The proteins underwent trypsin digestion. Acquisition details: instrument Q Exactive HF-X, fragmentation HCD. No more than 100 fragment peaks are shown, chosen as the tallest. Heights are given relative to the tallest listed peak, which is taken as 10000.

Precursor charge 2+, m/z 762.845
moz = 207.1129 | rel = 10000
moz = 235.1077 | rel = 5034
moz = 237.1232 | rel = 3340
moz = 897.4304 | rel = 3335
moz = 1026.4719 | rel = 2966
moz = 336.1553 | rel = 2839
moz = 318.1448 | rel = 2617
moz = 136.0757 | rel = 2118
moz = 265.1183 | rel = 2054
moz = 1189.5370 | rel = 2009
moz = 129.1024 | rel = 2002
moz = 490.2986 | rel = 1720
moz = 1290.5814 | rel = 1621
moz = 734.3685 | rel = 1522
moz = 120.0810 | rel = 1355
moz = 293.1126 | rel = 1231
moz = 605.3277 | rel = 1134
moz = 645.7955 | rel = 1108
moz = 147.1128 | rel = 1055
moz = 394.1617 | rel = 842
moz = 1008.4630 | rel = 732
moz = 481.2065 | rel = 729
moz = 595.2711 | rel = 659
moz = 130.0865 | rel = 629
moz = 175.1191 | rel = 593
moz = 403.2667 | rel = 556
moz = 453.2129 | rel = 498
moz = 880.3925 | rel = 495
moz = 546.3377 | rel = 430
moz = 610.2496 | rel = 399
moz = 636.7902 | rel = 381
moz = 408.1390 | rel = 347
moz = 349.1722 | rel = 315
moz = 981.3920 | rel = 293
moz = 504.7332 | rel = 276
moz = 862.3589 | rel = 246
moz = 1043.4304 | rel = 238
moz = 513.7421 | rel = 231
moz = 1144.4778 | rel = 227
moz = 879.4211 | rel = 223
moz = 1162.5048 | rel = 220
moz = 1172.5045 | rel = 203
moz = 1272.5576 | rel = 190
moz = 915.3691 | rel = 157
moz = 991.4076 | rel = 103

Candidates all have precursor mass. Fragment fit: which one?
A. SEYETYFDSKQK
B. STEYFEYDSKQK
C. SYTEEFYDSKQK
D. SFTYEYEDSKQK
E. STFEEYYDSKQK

Answer D: SFTYEYEDSKQK. Per candidate, the matched b and y ions number 4 for A, 5 for B, 4 for C, 14 for D and 7 for E.

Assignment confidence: confident
Explained peaks:
| m/z | ion |
|---|---|
| 120.0810 | immonium F |
| 129.1024 | y1-H2O |
| 130.0865 | y1-NH3 |
| 136.0757 | immonium Y |
| 147.1128 | y1 |
| 207.1129 | a2 |
| 235.1077 | b2 |
| 237.1232 | int. TY-CO |
| 265.1183 | int. TY |
| 293.1126 | int. YE |
| 318.1448 | b3-H2O |
| 336.1553 | b3 |
| 394.1617 | int. TYE |
| 403.2667 | y3 |
| 408.1390 | int. YED |
| 481.2065 | b4-H2O |
| 490.2986 | y4 |
| 504.7332 | y8-H2O^2 |
| 513.7421 | y8^2 |
| 595.2711 | y9^2 |
| 605.3277 | y5 |
| 610.2496 | b5-H2O |
| 636.7902 | y10-H2O^2 |
| 645.7955 | y10^2 |
| 734.3685 | y6 |
| 879.4211 | y7-H2O |
| 897.4304 | y7 |
| 1008.4630 | y8-H2O |
| 1026.4719 | y8 |
| 1172.5045 | y9-NH3 |
| 1189.5370 | y9 |
| 1290.5814 | y10 |